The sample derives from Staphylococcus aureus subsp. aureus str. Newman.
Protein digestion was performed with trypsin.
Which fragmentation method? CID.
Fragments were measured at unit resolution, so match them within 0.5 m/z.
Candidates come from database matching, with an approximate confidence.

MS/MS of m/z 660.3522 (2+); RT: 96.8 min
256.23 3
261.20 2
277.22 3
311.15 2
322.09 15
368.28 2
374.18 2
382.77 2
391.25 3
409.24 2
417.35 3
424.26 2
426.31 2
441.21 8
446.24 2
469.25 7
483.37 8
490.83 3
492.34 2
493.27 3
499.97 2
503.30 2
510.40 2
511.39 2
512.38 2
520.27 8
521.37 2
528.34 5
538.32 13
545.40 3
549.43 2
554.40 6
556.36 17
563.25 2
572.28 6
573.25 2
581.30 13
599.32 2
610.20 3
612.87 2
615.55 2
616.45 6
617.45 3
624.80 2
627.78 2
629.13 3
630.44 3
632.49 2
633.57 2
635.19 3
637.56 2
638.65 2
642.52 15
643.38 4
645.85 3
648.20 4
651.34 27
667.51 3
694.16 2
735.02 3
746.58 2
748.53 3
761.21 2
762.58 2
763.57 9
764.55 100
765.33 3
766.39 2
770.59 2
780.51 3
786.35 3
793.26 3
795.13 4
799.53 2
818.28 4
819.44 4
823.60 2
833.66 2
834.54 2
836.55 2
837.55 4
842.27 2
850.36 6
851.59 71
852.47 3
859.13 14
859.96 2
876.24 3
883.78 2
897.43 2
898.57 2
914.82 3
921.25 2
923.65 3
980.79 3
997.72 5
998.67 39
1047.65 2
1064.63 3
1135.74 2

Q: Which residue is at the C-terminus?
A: Arginine, R.

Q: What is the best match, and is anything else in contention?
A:
1. TGYFSPLANLAR[+10.0083] | 0.99

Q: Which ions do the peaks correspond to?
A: 256.23 is y2 +AR[+10.0083] | 483.37 is y4 +NL | 554.40 is y5 +A | 667.51 is y6 +L | 764.55 is y7 +P | 851.59 is y8 +S | 998.67 is y9 +F | 581.30 is y10++ +Y | 322.09 is b3 +TGY | 469.25 is b4 +F | 556.36 is b5 +S | 837.55 is b8 +PLA | 1064.63 is b10 +NL | 1135.74 is b11 +A | 538.32 is b5-H2O | 748.53 is b7-H2O | 819.44 is b8-H2O | 441.21 is a4 | 528.34 is a5 | 651.34 is precursor-H2O++ | 852.47 is y8 13C